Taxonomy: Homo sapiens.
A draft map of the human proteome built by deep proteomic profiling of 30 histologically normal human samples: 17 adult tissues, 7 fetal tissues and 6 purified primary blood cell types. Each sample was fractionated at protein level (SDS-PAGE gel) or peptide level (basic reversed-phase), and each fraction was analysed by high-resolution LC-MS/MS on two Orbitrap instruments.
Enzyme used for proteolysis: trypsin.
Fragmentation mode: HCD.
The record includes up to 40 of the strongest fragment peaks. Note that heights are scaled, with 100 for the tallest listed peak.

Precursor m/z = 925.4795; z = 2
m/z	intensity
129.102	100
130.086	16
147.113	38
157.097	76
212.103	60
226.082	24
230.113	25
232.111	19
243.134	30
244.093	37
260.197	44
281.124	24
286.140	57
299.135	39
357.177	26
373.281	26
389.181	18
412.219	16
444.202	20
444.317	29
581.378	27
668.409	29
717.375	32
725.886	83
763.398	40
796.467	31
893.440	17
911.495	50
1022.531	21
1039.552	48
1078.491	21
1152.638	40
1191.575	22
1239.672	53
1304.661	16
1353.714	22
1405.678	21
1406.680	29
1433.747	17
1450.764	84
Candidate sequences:
1. [Carbamyl]-IENPNSLQDQSHALLK	0.90
Mass error: +6.2 ppm
Backbone bonds with an ion: 15 of 15
Protein's organism: Homo sapiens
Marked peaks: a1 129.102, y1-NH3 130.086, y1 147.113, b1 157.097, internal-NP 212.103, internal-EN-H2O 226.082, internal-EN 244.093, y2 260.197, internal-PNS-H2O 281.124, b2 286.140, internal-PNS 299.135, internal-LQD 357.177, y3 373.281, internal-PNSL 412.219, y4 444.317, y5 581.378, y6 668.409, y13-NH3++ 717.375, y13++ 725.886, y7 796.467, y8 911.495, y9-NH3 1022.531, y9 1039.552, y10 1152.638, y11 1239.672, y12 1353.714, y13-NH3 1433.747, y13 1450.764